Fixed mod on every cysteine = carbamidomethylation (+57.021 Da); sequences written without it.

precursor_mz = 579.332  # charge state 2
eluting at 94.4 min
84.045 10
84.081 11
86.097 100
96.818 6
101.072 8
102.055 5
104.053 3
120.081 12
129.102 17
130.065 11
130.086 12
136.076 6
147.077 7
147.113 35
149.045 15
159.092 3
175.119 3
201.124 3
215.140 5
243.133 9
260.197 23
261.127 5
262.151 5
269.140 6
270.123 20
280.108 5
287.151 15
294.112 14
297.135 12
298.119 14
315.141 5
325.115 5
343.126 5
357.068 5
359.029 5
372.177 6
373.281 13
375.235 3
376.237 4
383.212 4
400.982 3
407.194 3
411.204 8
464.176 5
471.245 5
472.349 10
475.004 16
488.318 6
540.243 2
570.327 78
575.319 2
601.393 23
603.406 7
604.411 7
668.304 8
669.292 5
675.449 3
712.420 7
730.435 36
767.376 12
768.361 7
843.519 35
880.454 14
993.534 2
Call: QWLEEVLLK
Match confidence: almost certain
Monoisotopic mass: 1156.6492 Da
Backbone bonds with an ion: 7 of 8
From protein: Trp operon repressor (trpR, P0A882)
Protein positions: 98-106
Organism: Escherichia coli
Observed mass: 1156.649 Da
Stretches of unproven order: Q1-W2
Peaks accounted for: y1 = 147.113; y2 = 260.197; y3 = 373.281; y4 = 472.349; y5 = 601.393; y6 = 730.435; y7 = 843.519; b2 = 315.141; y1-H2O = 129.102; y1-NH3 = 130.086; y6-H2O = 712.420; b2-H2O = 297.135; b2-NH3 = 298.119; b3-NH3 = 411.204; b4-NH3 = 540.243; b5-H2O = 668.304; b5-NH3 = 669.292; b6-H2O = 767.376; b6-NH3 = 768.361; b7-H2O = 880.454; b8-H2O = 993.534; a1 = 101.072; a2 = 287.151; precursor-H2O++ = 570.327; LE-CO internal = 215.140; LE internal = 243.133; LEE internal = 372.177; LEEV internal = 471.245; Imm-E-H2O = 84.045; Imm-K-NH3 = 84.081; Imm-L/I = 86.097; Imm-E = 102.055; Imm-W = 159.092

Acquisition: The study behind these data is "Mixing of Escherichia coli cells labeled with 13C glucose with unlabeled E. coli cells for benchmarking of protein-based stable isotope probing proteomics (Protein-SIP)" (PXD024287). Biological source: Escherichia coli. Sample conditions: strain: K-12; material: cell pellet; medium: M9 minimal medium with glucose. The enzyme used for digestion was trypsin. Run on Q Exactive Plus, fragmented with HCD.